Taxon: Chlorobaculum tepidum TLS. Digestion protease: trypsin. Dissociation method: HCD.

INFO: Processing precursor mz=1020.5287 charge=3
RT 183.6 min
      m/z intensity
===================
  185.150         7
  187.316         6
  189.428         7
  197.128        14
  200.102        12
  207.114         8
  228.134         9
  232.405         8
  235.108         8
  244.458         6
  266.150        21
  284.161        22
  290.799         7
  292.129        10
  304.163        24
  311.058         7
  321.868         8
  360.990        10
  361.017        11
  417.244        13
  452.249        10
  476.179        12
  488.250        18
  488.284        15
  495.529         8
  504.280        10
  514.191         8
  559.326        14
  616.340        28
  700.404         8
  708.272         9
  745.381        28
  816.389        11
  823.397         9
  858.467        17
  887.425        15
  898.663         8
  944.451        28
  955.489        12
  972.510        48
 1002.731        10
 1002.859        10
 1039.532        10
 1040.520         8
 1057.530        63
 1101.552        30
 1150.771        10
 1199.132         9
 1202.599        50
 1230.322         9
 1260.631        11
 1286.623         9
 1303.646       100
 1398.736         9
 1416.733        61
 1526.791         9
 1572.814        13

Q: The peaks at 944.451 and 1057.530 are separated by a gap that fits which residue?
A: With a residue mass of 113.084, leucine or isoleucine (L/I) matches the gap of 113.079.

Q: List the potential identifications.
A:
- GIAQVGM(+15.99)EAAIPVSFGVLTTENLEQAIER (0.99)

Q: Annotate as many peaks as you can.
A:
304.163 y2
417.244 y3
488.284 y4
616.340 y5
745.381 y6
858.467 y7
972.510 y8
1101.552 y9
1202.599 y10
1303.646 y11
1416.733 y12
1572.814 y14
944.451 b10
1057.530 b11
955.489 y8-17
1286.623 y11-17
452.249 b5-17
1039.532 b11-18
197.128 int(PV)
200.102 int(AQ)
207.114 int(SF-28)
228.134 int(QV)
235.108 int(SF)
266.150 int(PVS-18)
284.161 int(PVS)
292.129 int(SFG)
488.250 int(PVSFG)

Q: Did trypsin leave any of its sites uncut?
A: Zero missed sites.

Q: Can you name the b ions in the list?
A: b10 and b11.

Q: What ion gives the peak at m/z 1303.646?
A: The peak at m/z 1303.646 is y11: the last 11 residues (TTENLEQAIER), charge 1+.

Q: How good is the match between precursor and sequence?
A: Since the calculated m/z is 1020.5288, the error works out to -0.1 ppm.